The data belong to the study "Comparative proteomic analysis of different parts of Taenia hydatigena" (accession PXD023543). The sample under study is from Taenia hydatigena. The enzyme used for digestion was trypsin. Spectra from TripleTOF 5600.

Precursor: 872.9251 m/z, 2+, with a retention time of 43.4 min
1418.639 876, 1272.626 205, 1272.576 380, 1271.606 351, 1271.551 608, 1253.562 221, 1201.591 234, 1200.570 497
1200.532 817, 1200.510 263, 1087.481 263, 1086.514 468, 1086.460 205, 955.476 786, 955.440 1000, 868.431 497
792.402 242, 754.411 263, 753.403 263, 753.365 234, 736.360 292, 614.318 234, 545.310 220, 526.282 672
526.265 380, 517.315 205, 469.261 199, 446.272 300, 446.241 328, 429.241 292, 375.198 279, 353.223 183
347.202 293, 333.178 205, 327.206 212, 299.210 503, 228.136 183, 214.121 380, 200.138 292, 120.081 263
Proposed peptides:
1) VGGLFANMSDNLGFFR (0.99)
Precursor error: -2.7 ppm; Precursor neutral mass: 1743.836 Da; Stretches of unproven order: V1-G3, N11-L12, F14-R16
Fragment matches:
1418.639 876 [y12], 1272.626 205 [?], 1272.576 380 [?], 1271.606 351 [y11], 1271.551 608 [?], 1253.562 221 [y11-H2O], 1201.591 234 [b12-H2O], 1200.570 497 [?]
1200.532 817 [y10], 1200.510 263 [?], 1087.481 263 [?], 1086.514 468 [y9], 1086.460 205 [?], 955.476 786 [y8], 955.440 1000 [?], 868.431 497 [y7]
792.402 242 [?], 754.411 263 [?], 753.403 263 [y6], 753.365 234 [?], 736.360 292 [?], 614.318 234 [?], 545.310 220 [b6], 526.282 672 [y4]
526.265 380 [?], 517.315 205 [a6], 469.261 199 [y3], 446.272 300 [?], 446.241 328 [LFAN internal], 429.241 292 [?], 375.198 279 [?], 353.223 183 [?]
347.202 293 [?], 333.178 205 [?], 327.206 212 [b4], 299.210 503 [a4], 228.136 183 [NL internal], 214.121 380 [b3], 200.138 292 [?], 120.081 263 [imm F]